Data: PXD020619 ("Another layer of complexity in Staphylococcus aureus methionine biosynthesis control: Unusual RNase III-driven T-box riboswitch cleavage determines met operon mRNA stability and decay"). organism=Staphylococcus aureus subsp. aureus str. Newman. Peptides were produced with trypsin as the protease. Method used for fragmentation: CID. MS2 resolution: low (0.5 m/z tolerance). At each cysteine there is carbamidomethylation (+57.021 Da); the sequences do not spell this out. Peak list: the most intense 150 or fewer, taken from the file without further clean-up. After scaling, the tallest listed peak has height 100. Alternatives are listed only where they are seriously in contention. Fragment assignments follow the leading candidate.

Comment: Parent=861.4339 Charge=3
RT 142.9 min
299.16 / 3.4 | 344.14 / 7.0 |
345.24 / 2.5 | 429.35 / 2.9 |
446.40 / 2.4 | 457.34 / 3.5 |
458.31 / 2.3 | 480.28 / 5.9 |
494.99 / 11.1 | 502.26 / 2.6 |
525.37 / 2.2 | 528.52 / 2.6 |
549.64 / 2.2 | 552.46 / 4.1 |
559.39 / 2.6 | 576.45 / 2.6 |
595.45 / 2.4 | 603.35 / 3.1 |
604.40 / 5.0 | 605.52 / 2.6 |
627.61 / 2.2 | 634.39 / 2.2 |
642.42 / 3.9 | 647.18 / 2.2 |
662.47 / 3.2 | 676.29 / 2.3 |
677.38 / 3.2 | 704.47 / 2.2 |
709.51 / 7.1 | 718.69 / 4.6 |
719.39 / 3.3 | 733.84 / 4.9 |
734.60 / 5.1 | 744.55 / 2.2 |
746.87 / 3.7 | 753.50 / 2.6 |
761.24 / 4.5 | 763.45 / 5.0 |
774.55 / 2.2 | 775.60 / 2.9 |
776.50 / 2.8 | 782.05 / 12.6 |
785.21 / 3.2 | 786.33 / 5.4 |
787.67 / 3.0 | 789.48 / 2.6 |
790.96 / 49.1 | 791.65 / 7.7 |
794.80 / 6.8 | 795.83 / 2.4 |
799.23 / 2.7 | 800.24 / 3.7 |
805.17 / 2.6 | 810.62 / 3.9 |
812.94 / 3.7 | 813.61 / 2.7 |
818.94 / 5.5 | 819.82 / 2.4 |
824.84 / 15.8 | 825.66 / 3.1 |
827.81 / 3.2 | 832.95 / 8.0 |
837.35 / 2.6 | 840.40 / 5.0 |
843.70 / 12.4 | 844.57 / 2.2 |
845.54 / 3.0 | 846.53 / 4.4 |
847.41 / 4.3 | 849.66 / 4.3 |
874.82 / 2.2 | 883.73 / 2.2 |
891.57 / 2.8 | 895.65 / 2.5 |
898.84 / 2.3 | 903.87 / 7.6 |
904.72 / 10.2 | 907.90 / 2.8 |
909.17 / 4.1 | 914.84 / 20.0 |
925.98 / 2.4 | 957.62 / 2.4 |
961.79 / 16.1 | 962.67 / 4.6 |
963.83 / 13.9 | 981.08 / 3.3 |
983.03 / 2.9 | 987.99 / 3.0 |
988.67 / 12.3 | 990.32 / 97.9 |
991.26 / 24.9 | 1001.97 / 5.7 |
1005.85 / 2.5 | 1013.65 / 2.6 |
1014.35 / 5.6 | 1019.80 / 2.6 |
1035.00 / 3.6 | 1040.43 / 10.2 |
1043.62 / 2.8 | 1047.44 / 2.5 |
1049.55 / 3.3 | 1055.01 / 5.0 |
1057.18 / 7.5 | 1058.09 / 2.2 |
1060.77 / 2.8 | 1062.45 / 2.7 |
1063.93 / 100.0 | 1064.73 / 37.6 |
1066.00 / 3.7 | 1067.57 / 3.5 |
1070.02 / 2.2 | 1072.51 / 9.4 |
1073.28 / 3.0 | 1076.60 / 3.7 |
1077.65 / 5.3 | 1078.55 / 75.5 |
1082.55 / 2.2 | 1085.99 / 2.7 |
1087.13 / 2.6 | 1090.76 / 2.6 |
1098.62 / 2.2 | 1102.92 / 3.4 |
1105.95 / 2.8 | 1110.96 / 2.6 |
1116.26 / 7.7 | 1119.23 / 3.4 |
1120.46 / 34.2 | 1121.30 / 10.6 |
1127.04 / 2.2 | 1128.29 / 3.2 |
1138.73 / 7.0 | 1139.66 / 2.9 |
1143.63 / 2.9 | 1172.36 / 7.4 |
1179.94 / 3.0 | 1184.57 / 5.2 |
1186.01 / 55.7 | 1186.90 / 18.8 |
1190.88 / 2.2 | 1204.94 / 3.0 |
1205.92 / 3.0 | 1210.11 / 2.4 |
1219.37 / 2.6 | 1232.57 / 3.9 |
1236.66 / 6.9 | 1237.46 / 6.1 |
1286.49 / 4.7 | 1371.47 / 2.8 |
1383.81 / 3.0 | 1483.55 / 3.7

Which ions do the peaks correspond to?
* 1063.93 = y19++
* 990.32 = y18++
* 1186.01 = y21++
* 1120.46 = y20++
* 961.79 = y17++
* 988.67 = y9
* 494.99 = y9++
* 344.14 = b3
* 604.40 = b5
* 763.45 = y7
* 457.34 = b4
* 605.52 = b5 isotope
* 634.39 = y6

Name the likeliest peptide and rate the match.
1. LVMLFGDNLLDFTDPKEATAESR | very strong, 99%